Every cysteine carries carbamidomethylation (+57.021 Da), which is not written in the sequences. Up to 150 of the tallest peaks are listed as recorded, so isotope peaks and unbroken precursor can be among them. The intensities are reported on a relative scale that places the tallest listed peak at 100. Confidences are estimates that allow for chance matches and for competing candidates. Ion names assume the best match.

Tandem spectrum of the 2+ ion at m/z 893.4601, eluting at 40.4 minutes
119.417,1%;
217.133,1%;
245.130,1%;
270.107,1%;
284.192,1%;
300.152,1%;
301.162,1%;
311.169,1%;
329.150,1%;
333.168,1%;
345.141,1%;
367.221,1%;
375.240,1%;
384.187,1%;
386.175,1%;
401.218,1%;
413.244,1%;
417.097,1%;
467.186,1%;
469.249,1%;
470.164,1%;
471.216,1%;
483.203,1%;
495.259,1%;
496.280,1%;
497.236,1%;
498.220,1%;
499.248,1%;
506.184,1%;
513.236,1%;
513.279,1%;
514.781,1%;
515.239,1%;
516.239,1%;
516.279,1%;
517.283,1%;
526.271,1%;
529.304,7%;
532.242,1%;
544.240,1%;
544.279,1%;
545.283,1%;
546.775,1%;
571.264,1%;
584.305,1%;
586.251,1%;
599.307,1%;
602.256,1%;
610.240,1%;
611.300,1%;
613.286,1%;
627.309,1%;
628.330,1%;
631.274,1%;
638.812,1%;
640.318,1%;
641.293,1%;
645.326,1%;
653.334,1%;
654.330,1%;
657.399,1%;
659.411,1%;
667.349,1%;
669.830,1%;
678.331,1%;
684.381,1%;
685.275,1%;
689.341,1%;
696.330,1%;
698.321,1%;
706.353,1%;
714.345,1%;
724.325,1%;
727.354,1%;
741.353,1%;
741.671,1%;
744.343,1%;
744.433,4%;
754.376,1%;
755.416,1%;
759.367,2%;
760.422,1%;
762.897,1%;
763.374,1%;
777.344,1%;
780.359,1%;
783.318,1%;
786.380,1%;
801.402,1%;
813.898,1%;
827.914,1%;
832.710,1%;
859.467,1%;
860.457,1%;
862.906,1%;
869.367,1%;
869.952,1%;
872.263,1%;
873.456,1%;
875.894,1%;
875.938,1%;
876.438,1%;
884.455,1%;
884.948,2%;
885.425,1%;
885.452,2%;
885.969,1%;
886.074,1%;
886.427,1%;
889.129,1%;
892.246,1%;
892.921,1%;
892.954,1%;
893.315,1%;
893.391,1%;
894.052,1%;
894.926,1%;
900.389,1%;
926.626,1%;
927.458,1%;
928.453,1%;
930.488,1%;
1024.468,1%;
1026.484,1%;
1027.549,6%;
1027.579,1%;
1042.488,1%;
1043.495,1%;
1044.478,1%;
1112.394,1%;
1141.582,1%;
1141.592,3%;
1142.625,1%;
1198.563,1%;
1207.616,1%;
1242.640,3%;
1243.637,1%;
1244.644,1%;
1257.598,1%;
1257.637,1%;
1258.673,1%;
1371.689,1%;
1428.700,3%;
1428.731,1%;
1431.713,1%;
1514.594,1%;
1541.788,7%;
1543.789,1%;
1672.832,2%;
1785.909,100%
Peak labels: 529.304 [y5], 657.399 [y6 +K], 744.433 [y7 +S], 859.467 [y8 +D], 1027.549 [y10 +PA], 1141.592 [y11 +N], 1242.640 [y12 +T], 1371.689 [y13 +E], 1428.700 [y14 +G], 1541.788 [y15 +L], 1672.832 [y16 +M], 245.130 [b2 +LM], 544.279 [b5 +LGE], 645.326 [b6 +T], 759.367 [b7 +N], 927.458 [b9 +PA], 1042.488 [b10 +D], 1257.598 [b12 +SK], 827.914 [y16-H2O(2+)], 526.271 [b5-H2O], 627.309 [b6-H2O], 741.353 [b7-H2O], 1024.468 [b10-H2O], 217.133 [a2], 884.455 [precursor-H2O(2+)], 884.948 [precursor-NH3(2+)], 1785.909 [precursor], 300.152 [int LGE], 345.141 [int ETN], 384.187 [int TNPA], 499.248 [int PADSK], 545.283 [b5 13C], 885.452 [precursor-NH3(2+) 13C], 928.453 [b9 13C], 1043.495 [b10 13C], 1243.637 [y12 13C], 1244.644 [y12 13C2]
Proposed peptides:
  LMLGETNPADSKPGSIR	0.99
PTMs: none
Molecular formula: C75H128N22O26S
Calculated mass: 1784.9091 Da
Error: -1.9 ppm
Bond coverage: 11 of 16

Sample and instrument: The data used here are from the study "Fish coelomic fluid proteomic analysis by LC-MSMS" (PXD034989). Peptides were generated by digestion with trypsin. The spectra were recorded on timsTOF Pro.